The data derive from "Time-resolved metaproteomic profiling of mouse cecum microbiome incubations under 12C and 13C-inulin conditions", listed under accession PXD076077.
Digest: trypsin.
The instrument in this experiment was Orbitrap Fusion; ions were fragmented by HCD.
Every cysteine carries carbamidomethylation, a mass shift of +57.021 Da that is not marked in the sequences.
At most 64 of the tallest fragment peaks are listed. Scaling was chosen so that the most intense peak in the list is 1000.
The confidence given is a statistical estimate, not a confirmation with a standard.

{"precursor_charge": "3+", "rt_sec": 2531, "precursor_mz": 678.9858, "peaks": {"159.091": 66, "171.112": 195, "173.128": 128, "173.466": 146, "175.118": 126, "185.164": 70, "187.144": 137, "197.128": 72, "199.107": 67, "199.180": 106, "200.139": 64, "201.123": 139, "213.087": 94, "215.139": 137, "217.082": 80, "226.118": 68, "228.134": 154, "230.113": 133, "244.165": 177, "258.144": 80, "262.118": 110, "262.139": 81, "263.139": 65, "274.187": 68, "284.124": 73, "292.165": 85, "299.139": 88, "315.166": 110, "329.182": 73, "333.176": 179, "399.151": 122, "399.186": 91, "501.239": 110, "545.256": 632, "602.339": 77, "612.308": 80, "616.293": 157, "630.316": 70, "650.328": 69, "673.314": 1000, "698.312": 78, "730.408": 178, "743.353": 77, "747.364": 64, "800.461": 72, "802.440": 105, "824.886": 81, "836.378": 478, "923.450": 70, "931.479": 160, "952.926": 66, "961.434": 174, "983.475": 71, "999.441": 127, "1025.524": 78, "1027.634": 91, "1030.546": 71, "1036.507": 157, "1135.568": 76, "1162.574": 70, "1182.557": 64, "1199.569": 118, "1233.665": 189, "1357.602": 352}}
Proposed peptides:
1) LGTDYKPFNYYGAPDADK (confidence 0.99)
Formula: C94H131N21O30
Bonds covered: 12 of 17
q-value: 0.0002
Order taken from the database: T3-D4, P7-N9, P14-D15, D17-K18
Fragment assignments: y7 (673.314), y5 (545.256), y8 (836.378), y12 (1357.602), b2 (171.112), y3 (333.176), a3 (244.165), y17(2+) (961.434), y6 (616.293), b9 (1036.507), y9 (999.441), internal PDAD (399.151), b10 (1199.569), internal FN (262.118), y3-H2O (315.166), internal PD (213.087), internal YK (292.165), y14(2+) (824.886), y2 (262.139), internal TD (217.082), y13(2+) (743.353), internal APD (284.124), internal GAP (226.118), y17-NH3(2+) (952.926)